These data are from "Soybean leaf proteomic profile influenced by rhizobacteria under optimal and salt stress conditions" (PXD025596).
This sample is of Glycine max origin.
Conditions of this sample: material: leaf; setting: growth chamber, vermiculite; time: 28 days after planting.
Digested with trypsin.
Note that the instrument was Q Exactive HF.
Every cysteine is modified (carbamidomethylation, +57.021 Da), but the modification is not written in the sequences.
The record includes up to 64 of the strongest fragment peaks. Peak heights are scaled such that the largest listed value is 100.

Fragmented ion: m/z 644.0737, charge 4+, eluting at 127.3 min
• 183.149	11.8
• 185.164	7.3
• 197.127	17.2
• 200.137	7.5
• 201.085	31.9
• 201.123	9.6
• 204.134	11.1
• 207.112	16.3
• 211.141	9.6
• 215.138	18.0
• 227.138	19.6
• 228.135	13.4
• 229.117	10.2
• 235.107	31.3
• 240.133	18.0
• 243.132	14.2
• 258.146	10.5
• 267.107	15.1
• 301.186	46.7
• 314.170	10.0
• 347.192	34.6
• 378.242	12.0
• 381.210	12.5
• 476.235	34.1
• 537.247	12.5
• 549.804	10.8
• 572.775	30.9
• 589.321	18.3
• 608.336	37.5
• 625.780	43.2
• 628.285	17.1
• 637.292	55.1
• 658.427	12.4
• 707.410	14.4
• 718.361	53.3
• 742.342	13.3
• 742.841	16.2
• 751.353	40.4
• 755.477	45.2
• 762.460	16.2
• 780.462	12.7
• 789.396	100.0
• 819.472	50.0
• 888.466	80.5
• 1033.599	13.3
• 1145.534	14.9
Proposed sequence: EHGLHQLEEAEIDAIVAEIEAEK
Assignment confidence: confident, 99%
Formula: C111H177N29O41 | Bonds covered: 11 of 22 | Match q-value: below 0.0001 | From protein: Proteasome subunit alpha type (LOC100808731, A0A0R4J2M8) | Location: 213-235 | Order taken from the database: E1-H2, G3-E9, I12-D13, A14-I15, A21-K23
Peak assignments: y7 at 789.396 | y8 at 888.466 | b11^2 at 637.292 | y6 at 718.361 | b13^2 at 751.353 | y3 at 347.192 | y4 at 476.235 | int(EA) at 201.085 | b10^2 at 572.775 | y5 at 589.321 | int(LE-CO) at 215.138 | b11-H2O^2 at 628.285 | b13-NH3^2 at 742.841 | b2 at 267.107 | int(LE) at 243.132 | b13-H2O^2 at 742.342 | b9^2 at 537.247 | y2-H2O at 258.146 | int(ID) at 229.117 | int(AEI) at 314.170 | int(ID-CO) at 201.123